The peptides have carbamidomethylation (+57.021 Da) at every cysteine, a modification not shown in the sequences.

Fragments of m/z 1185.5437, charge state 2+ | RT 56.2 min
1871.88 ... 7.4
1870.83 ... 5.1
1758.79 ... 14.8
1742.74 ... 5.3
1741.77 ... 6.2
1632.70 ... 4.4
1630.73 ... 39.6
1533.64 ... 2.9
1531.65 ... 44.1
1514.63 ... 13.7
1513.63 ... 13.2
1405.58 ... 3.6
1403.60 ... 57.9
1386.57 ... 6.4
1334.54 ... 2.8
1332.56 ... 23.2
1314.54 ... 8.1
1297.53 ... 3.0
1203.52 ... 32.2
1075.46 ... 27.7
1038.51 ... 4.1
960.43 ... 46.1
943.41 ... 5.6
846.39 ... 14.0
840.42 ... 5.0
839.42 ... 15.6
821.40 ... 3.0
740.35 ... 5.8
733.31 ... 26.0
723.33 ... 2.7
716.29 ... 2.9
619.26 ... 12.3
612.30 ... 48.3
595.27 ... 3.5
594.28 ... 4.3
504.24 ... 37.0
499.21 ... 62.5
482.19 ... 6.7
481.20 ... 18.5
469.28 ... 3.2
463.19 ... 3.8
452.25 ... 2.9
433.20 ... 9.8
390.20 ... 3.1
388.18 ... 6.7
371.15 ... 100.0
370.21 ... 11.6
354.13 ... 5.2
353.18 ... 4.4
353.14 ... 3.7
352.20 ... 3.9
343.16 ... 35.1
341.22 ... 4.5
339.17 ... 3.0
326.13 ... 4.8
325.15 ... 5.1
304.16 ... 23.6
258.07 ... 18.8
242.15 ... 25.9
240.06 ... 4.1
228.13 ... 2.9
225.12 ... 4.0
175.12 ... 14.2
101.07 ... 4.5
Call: (+27.99)-NDLQLQVQAEQDNLNDAEER (confidence 0.55)
Interpreted peaks: 101.07 = Imm-Q | 175.12 = y1 | 228.13 = QV internal | 240.06 = b2-H2O | 242.15 = LQ internal | 258.07 = b2 | 304.16 = y2 | 341.22 = LQV internal | 343.16 = a3 | 353.14 = b3-H2O | 354.13 = b3-NH3 | 370.21 = QLQ internal | 371.15 = b3 | 433.20 = y3 | 469.28 = QLQV internal | 481.20 = b4-H2O | 499.21 = b4 | 504.24 = y4 | 594.28 = b5-H2O | 595.27 = b5-NH3 | 612.30 = b5 | 619.26 = y5 | 716.29 = y6-NH3 | 723.33 = b6-NH3 | 733.31 = y6 | 740.35 = b6 | 821.40 = b7-H2O | 839.42 = b7 | 846.39 = y7 | 943.41 = y8-NH3 | 960.43 = y8 | 1038.51 = b9 | 1075.46 = y9 | 1203.52 = y10 | 1314.54 = y11-H2O | 1332.56 = y11 | 1386.57 = y12-NH3 | 1403.60 = y12 | 1513.63 = y13-H2O | 1514.63 = y13-NH3 | 1531.65 = y13 | 1630.73 = y14 | 1758.79 = y15

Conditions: This one is from Mus musculus. The peptides result from digestion with trypsin. MS instrument: Q Exactive.